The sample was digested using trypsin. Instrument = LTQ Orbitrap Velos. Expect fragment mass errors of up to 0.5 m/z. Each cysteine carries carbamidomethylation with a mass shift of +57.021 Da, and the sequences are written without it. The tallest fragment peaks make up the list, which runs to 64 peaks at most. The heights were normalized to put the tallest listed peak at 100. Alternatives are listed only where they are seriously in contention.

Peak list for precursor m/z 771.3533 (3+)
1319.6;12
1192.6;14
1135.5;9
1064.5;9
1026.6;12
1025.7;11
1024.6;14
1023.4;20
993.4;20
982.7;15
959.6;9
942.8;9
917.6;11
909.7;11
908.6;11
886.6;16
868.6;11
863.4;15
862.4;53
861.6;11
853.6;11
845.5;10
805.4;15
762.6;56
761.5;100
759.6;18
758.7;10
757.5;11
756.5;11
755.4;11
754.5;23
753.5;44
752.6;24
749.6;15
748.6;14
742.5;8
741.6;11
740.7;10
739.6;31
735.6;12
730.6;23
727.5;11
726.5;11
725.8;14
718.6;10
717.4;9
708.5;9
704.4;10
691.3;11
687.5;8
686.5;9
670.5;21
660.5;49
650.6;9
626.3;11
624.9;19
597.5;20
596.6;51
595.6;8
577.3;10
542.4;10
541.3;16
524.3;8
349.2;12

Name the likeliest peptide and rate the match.
NGANAIYSGASEIAMGNNDLSSR (very high, 99%)

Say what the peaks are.
349.2: y3; 524.3: b6-17; 541.3: b6; 577.3: y5; 624.9: b13^2; 660.5: b14^2; 691.3: y6; 704.4: b7; 725.8: b15^2; 761.5: y15^2; 805.4: y7; 862.4: y8; 863.4: y8 M+1; 868.6: b18^2; 886.6: y17^2; 942.8: y18^2; 982.7: b20^2; 993.4: y9; 1064.5: y10; 1135.5: b12; 1319.6: b14

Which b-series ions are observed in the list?
b6, b7, b12, b13, b14, b15, b18 and b20.

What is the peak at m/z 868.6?
The peak at m/z 868.6 is assigned to b18^2, which represents the first 18 residues (NGANAIYSGASEIAMGNN), charge 2+.